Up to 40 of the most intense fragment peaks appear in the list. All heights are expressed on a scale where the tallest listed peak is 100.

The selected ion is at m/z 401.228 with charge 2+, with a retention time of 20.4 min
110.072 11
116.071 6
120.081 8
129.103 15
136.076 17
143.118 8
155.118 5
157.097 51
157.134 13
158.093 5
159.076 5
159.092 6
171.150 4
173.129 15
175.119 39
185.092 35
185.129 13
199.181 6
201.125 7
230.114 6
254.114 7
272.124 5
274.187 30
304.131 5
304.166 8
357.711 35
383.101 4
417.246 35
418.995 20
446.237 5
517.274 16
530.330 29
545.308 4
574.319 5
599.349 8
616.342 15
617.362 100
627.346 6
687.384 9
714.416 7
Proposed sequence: SPSLLER
P(correct): 99%
Modified residues: none
Calculated monoisotopic mass: 800.4392 Da
Bonds covered: 6 of 6
Precursor neutral mass: 800.441 Da
Order not shown by the fragments: none
Peaks accounted for: 175.12 = y1, 304.17 = y2, 417.25 = y3, 530.33 = y4, 617.36 = y5, 714.42 = y6, 357.71 = y6^2, 185.09 = b2, 272.12 = b3, 158.09 = y1-NH3, 599.35 = y5-H2O, 254.11 = b3-H2O, 157.10 = a2, 173.13 = internal SL-CO, 201.13 = internal SL

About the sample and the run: Peptides were generated by digestion with trypsin. Fragmentation was carried out by HCD, with Q Exactive as the instrument.